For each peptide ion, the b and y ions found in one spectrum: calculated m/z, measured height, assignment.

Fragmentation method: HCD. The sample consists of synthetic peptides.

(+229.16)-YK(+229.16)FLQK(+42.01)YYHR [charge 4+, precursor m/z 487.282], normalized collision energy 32
156.593 5 y2 2+
175.119 29 y1
238.124 7 y3 2+
312.178 35 y2
319.656 10 y4 2+
375.749 26 b2 2+
393.234 2 b1
404.709 10 y5 2+
436.941 9 b6 3+
449.284 62 b3 2+
468.738 1 y6 2+
475.241 86 y3
505.826 71 b4 2+
569.855 100 b5 2+
591.336 3 b9 3+
638.305 72 y4
654.908 45 b6 2+
736.439 8 b7 2+
808.410 26 y5
817.971 2 b8 2+
897.560 1 b3
936.469 4 y6
1010.644 1 b4
1138.703 2 b5

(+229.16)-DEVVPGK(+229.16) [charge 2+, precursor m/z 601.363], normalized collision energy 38
345.197 17 b1
376.276 25 y1
433.297 5 y2
474.240 35 b2
530.350 100 y3
573.308 53 b3
629.418 18 y4
672.377 46 b4
728.487 6 y5
857.529 5 y6

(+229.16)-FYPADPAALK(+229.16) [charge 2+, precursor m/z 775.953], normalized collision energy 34
364.747 1 y5 2+
376.276 22 y1
377.239 43 b1
489.360 13 y2
506.305 3 y8 2+
540.302 50 b2
560.397 10 y3
587.837 3 y9 2+
631.434 3 y4
637.355 2 b3
708.392 4 b4
728.487 100 y5
823.419 69 b5
843.514 5 y6
914.551 3 y7
991.509 4 b7
1011.604 32 y8
1062.546 4 b8
1174.667 10 y9

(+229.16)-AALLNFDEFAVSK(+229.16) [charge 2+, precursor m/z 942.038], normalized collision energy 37
301.207 47 b1
372.244 90 b2
376.276 33 y1
463.308 72 y2
485.328 100 b3
562.376 33 y3
598.413 52 b4
633.413 29 y4
712.456 41 b5
780.482 23 y5
859.524 13 b6
909.524 31 y6
974.551 37 b7
1024.551 18 y7
1103.593 25 b8
1171.620 15 y8
1250.662 17 b9
1285.663 21 y9
1321.699 19 b10
1398.747 13 y10
1420.767 10 b11
1507.799 3 b12
1511.831 6 y11
1582.868 6 y12

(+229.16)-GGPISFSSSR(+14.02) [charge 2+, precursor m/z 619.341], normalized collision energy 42
189.135 100 y1
276.167 8 y2
287.192 26 b1
344.213 43 b2
363.199 5 y3
441.266 10 b3
450.231 8 y4
554.350 41 b4
597.299 8 y5
641.382 52 b5
684.331 18 y6
788.450 14 b6
797.415 3 y7
875.482 10 b7
894.468 10 y8
951.489 9 y9
962.514 6 b8
1049.547 6 b9

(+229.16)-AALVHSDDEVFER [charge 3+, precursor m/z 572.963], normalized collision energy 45
175.119 27 y1
226.119 1 y3 2+
301.207 28 b1
304.162 4 y2
361.232 3 b5 2+
372.244 100 b2
404.748 2 b6 2+
451.230 5 y3
462.261 2 b7 2+
485.328 97 b3
519.775 5 b8 2+
550.298 10 y4
584.296 2 b9 2+
584.397 33 b4
679.341 14 y5
794.368 9 y6
909.395 4 y7
996.427 10 y8
1133.486 2 y9

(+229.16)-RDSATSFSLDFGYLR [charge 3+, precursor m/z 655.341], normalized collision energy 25
175.119 1 y1
251.153 1 b2 2+
288.203 1 y2
294.669 1 b3 2+
330.187 1 b4 2+
380.711 1 b5 2+
424.227 1 b6 2+
451.266 1 y3
497.761 1 b7 2+
508.288 1 y4
541.277 1 b8 2+
559.287 1 y9 2+
597.819 1 b9 2+
655.333 100 b10 2+
728.867 1 b11 2+
757.378 1 b12 2+
760.415 1 b5
770.383 1 y6
838.910 1 b13 2+
847.447 1 b6
883.467 1 y7
895.452 1 b14 2+
970.499 1 y8
994.516 1 b7
1081.548 1 b8
1117.568 1 y9
1204.600 1 y10
1305.647 1 y11
1463.717 1 y13

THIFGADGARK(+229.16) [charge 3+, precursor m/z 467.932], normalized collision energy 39
239.114 89 b2
330.721 93 y4 2+
352.198 18 b3
376.276 16 y1
388.235 2 y5 2+
423.753 2 y6 2+
452.264 20 y7 2+
525.798 100 y8 2+
582.340 90 y9 2+
660.435 2 y4
903.521 4 y7
1050.589 2 y8

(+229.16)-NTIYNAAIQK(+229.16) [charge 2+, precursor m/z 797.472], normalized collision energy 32
344.213 56 b1
376.276 100 y1
445.261 82 b2
504.334 76 y2
558.345 79 b3
617.418 48 y3
688.456 51 y4
721.408 45 b4
759.493 37 y5
835.451 56 b5
873.536 46 y6
906.488 55 b6
977.525 63 b7
1036.599 71 y7
1090.609 47 b8
1149.683 18 y8
1218.668 20 b9
1250.731 22 y9

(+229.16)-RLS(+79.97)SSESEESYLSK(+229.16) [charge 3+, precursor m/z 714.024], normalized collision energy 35
193.639 4 b1 2+
333.681 3 b3 2+
376.276 40 y1
386.271 5 b1
463.308 100 y2
485.234 6 b6 2+
528.750 3 b7 2+
576.392 54 y3
593.271 3 b8 2+
657.792 9 b9 2+
666.354 2 b3
701.308 5 b10 2+
739.455 20 y4
826.487 19 y5
955.530 7 y6
1171.604 3 y8

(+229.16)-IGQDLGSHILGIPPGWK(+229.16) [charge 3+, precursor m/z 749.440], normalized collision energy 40
281.681 1 y2 2+
343.254 10 b1
358.718 25 y4 2+
376.276 39 y1
400.276 5 b2
407.245 27 y5 2+
519.282 60 b8 2+
528.334 5 b3
562.355 17 y2
575.825 10 b9 2+
619.377 40 y3
632.367 3 b10 2+
643.361 51 b4
660.877 4 b11 2+
716.429 69 y4
717.427 17 y11 2+
756.445 11 b5
813.482 100 y5
814.472 33 b14 2+
900.499 72 b7
983.588 2 y7
1037.558 14 b8
1150.642 2 b9
1263.726 2 b10
1320.747 2 b11